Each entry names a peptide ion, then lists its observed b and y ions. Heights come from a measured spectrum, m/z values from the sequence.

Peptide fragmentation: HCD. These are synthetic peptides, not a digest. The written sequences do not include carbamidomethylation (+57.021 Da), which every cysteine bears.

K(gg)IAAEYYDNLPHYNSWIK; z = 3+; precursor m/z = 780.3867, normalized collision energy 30
-----
1) (1044.526,100) [y8]
2) (992.465,45) [y16^2]
3) (147.113,36) [y1]
4) (522.767,34) [y8^2]
5) (356.229,29) [b2]
6) (947.473,28) [y7]
7) (790.409,21) [b6]
8) (260.197,19) [y2]
9) (956.947,19) [y15^2]
10) (1068.500,18) [b8]
11) (921.428,17) [y14^2]
12) (427.266,16) [b3]
13) (627.346,13) [b5]
14) (498.303,12) [b4]
15) (1182.543,12) [b9]
16) (647.351,11) [y5]
17) (810.414,11) [y6]
18) (1386.680,11) [y11]
19) (856.907,10) [y13^2]
20) (474.240,9) [y7^2]
21) (533.308,9) [y4]
22) (636.330,9) [y10^2]
23) (775.375,9) [y12^2]
-----

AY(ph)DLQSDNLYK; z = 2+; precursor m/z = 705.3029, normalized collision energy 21
-----
1) (739.362,100) [y6]
2) (430.101,65) [b3]
3) (867.421,59) [y7]
4) (543.185,45) [b4]
5) (671.244,41) [b5]
6) (315.074,35) [b2]
7) (1095.532,31) [y9]
8) (310.176,22) [y2]
9) (980.505,19) [y8]
10) (147.113,15) [y1]
11) (652.330,14) [y5]
12) (1100.430,14) [b9]
13) (1263.493,12) [b10]
14) (537.303,10) [y4]
15) (758.276,7) [b6]
16) (423.260,6) [y3]
17) (669.784,6) [y10^2]
18) (873.303,4) [b7]
19) (987.346,3) [b8]
-----

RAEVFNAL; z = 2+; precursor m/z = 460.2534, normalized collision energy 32
-----
1) (717.368,100) [b6]
2) (456.257,88) [b4]
3) (603.325,58) [b5]
4) (132.102,34) [y1]
5) (357.188,24) [b3]
6) (788.405,21) [b7]
7) (203.139,16) [y2]
8) (394.706,7) [b7^2]
9) (228.146,3) [b2]
10) (302.166,2) [b5^2]
-----

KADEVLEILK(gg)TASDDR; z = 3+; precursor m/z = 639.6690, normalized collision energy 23
-----
1) (664.290,100) [y6]
2) (898.488,60) [b8]
3) (1011.572,40) [b9]
4) (785.404,38) [b7]
5) (563.242,37) [y5]
6) (627.359,37) [b10^2]
7) (906.428,33) [y7]
8) (492.205,32) [y4]
9) (453.717,30) [y7^2]
10) (290.146,28) [y2]
11) (510.259,27) [y8^2]
12) (814.430,26) [b14^2]
13) (677.882,17) [b11^2]
14) (894.952,17) [y15^2]
15) (566.801,14) [y9^2]
16) (656.361,13) [b6]
17) (713.401,12) [b12^2]
18) (1019.512,10) [y8]
19) (859.434,9) [y14^2]
20) (405.173,7) [y3]
21) (449.748,7) [b8^2]
22) (756.917,6) [b13^2]
23) (543.277,5) [b5]
24) (631.323,5) [y10^2]
25) (175.119,4) [y1]
26) (801.920,4) [y13^2]
27) (871.944,4) [b15^2]
28) (393.206,3) [b7^2]
29) (737.399,3) [y12^2]
-----